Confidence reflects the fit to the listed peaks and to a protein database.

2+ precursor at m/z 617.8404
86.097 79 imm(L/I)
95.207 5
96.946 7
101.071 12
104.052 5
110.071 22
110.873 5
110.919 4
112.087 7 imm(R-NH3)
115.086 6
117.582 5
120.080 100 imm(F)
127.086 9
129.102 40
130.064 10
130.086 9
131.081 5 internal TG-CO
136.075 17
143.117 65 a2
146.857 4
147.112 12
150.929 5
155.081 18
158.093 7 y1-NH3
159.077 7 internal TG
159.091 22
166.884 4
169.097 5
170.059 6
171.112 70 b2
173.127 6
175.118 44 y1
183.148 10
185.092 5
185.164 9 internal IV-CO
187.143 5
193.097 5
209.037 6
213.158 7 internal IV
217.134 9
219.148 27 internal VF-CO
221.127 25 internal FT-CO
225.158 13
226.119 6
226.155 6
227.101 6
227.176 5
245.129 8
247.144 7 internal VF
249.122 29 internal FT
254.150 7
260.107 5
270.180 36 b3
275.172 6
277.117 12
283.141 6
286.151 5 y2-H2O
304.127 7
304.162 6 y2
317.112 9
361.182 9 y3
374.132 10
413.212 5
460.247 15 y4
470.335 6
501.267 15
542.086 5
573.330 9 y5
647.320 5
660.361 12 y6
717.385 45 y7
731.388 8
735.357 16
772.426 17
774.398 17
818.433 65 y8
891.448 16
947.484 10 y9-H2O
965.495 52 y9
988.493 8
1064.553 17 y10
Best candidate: GIVFTGSIVGER, probability 99%
Modifications: none
Calculated monoisotopic mass: 1233.6717 Da
Matched intensity: 60%
Cleavages seen: 10 of 11
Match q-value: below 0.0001
From protein: 2-oxoadipate dioxygenase/decarboxylase (NITMOv2_4410, A0A0K2GIL1)
Taxon: Nitrospira moscoviensis
Measured neutral mass: 1233.666 Da
Order not shown by the fragments: G1-I2

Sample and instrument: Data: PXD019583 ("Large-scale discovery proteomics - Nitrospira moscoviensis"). Sample source (organism): Nitrospira moscoviensis. Conditions of this sample: run type: fraction series; strain: M-1; genome: NZ_CP011801.1; material: cells; medium: NOB mineral salts medium with nitrite; setting: membrane bioreactor, steady state; extract: soluble protein fraction, high pH reversed-phase fractionated; fraction: high pH fraction 6. Protease for the digest: trypsin. Acquisition was done on Q Exactive.